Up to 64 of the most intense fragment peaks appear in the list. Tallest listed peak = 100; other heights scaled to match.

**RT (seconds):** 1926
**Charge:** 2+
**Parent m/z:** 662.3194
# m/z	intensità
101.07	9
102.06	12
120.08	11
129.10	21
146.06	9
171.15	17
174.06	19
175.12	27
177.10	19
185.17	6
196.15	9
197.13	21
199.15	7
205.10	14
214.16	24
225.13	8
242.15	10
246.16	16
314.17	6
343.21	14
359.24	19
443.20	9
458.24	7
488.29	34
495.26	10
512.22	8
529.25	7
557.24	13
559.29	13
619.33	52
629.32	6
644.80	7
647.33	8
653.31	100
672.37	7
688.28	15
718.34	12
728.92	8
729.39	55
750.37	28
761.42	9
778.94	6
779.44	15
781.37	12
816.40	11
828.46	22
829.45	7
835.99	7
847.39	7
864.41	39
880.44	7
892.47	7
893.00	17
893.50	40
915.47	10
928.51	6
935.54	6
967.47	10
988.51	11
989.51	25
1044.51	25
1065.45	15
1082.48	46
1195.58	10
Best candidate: QLWNM(+15.99)M(+15.99)ELAR
Confidence in the match: 0.50
Runners-up: QLW(+15.99)NM(+15.99)MELAR, 0.45
The peaks do not settle the modification site.
From protein: succinate dehydrogenase (DEACI_2530, A0A8S0X5Q6)
Taxon: Acididesulfobacillus acetoxydans
Measured neutral mass: 1322.624 Da
Peak assignments for the leading candidate: 101.07 (a(1)+) | 102.06 (immonium E) | 175.12 (y(1)+) | 214.16 (a(2)+) | 225.13 (b(2)-NH3+) | 242.15 (b(2)+) | 246.16 (y(2)+) | 314.17 (int(ELA)) | 359.24 (y(3)+) | 488.29 (y(4)+) | 653.31 (parent-H2O++) | 1065.45 (y(8)-NH3+) | 1082.48 (y(8)+) | 1195.58 (y(9)+)

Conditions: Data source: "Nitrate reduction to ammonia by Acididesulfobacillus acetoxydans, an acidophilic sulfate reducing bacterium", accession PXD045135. Taxonomy: Acididesulfobacillus acetoxydans. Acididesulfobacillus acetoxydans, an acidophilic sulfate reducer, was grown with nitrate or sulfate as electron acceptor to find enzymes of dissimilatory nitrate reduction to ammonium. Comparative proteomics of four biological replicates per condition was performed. Recorded for this sample: strain: DSM 29876; material: cells; medium: anoxic basal medium with glycerol and yeast extract; time: mid-exponential phase; treatment: nitrate as electron acceptor (20 mM nitrate). The peptides come from proteins digested with trypsin. MS instrument: Orbitrap Exploris 480 | fragmentation: HCD.